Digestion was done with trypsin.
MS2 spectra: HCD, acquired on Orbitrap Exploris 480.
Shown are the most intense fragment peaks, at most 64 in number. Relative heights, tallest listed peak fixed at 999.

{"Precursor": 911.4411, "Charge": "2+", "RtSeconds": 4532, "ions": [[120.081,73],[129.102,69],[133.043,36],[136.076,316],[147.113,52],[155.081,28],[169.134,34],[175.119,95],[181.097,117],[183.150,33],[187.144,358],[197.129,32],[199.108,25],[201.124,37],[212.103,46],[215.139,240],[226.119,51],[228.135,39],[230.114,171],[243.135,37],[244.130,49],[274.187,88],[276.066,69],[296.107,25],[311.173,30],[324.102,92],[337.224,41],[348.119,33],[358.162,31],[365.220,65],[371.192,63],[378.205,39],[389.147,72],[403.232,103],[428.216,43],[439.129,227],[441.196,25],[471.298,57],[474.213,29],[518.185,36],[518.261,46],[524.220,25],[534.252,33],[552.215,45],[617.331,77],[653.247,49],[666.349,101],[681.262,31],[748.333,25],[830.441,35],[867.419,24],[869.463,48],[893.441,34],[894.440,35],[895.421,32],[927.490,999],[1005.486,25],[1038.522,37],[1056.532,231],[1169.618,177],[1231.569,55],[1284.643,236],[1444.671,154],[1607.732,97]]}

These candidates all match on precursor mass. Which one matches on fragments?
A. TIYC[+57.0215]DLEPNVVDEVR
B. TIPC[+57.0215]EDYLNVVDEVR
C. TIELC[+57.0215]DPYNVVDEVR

It's A: TIYC[+57.0215]DLEPNVVDEVR.

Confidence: 99%
Peak assignments:
175.119	y1
274.187	y2
403.232	y3
518.261	y4
617.331	y5
830.441	y7
927.490	y8
1056.532	y9
1169.618	y10
1284.643	y11
1444.671	y12
1607.732	y13
215.139	b2
378.205	b3
653.247	b5
1038.522	y9-18
197.129	b2-18
748.333	b6-18
187.144	a2
212.103	int. PN
243.135	int. LE
276.066	int. C[+57.0215]D
296.107	int. YC[+57.0215]-28
311.173	int. PNV
324.102	int. YC[+57.0215]
358.162	int. DLE
389.147	int. C[+57.0215]DL
428.216	int. NVVD
439.129	int. YC[+57.0215]D
552.215	int. IYC[+57.0215]D
133.043	imm. C(cam)
136.076	imm. Y